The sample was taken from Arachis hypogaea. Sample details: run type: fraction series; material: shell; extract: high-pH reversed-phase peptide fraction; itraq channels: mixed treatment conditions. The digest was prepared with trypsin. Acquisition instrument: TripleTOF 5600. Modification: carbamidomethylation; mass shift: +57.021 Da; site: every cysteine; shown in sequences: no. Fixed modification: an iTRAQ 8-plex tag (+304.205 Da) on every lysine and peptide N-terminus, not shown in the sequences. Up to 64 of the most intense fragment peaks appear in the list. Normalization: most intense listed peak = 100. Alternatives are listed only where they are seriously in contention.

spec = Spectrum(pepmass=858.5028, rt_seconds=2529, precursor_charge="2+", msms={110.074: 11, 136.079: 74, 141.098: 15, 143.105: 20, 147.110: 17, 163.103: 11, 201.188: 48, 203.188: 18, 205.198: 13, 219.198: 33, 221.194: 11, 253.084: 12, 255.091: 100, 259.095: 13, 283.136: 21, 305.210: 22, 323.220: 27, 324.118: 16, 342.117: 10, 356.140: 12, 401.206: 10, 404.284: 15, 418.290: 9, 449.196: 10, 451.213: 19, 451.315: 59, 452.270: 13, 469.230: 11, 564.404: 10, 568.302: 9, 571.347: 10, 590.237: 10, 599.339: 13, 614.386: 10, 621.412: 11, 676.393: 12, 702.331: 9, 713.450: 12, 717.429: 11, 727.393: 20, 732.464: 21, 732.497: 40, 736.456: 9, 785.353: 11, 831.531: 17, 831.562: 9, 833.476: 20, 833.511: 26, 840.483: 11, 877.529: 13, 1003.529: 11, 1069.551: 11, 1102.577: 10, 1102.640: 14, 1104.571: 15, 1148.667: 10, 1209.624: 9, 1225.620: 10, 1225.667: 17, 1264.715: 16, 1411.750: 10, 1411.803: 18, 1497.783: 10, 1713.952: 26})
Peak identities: 451.315 [y1 +K], 614.386 [y2 +Y], 713.450 [y3 +V], 1264.715 [y7], 452.270 [b1 +F], 599.339 [b2 +F], 727.393 [b3 +Q], 840.483 [b4 +L], 1003.529 [b5 +Y], 1102.640 [b6 +V], 571.347 [a2], 305.210 [cleaved tag]
Proposed peptides: {"FFQLYVYK": "highly likely"}
PTMs: only the fixed ones
Chemical formula: C72[13C]14H126N16[15N]2O18
Precursor error: +0.2 ppm
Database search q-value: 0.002
Observed mass: 1714.991 Da
Order not shown by the fragments: none